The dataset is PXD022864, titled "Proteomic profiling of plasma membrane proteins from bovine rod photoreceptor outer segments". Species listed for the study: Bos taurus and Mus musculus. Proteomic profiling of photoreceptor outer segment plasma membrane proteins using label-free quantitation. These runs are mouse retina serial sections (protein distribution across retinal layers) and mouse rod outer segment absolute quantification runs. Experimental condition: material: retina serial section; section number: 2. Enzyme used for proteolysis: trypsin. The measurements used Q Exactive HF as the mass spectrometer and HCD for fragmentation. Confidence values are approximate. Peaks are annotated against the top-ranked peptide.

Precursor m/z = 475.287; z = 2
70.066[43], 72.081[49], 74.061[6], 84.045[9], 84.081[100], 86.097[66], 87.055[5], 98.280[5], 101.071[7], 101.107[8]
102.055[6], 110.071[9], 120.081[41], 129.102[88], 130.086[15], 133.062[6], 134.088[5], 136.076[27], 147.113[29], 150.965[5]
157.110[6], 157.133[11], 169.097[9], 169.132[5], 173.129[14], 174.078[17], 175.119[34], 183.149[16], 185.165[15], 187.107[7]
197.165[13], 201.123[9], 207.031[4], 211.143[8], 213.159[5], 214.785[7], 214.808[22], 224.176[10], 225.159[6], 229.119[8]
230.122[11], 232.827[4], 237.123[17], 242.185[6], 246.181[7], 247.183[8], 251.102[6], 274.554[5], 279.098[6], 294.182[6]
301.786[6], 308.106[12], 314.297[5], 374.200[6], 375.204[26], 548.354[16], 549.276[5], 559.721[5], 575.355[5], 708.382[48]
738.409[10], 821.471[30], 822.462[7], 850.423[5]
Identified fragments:
* 84.08 = immonium K-17
* 86.10 = immonium L/I
* 101.11 = a1
* 120.08 = immonium F
* 175.12 = y1
* 224.18 = b2-18
* 225.16 = b2-17
* 242.19 = b2
* 548.35 = y4
* 549.28 = b4
* 708.38 = y5
* 821.47 = y6
Likeliest peptide: KLC[Carbamidomethyl]FLLR
Reliability: high
PTMs: carbamidomethylation on C3
Monoisotopic mass: 948.5579 Da
Share of listed intensity explained: 36%
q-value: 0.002
From protein: Rod cGMP-specific 3',5'-cyclic phosphodiesterase subunit alpha (Pde6a, P27664)
Location: 84-90
Taxon: Mus musculus
Measured neutral mass: 948.559 Da
Order not fixed by the main ion series: none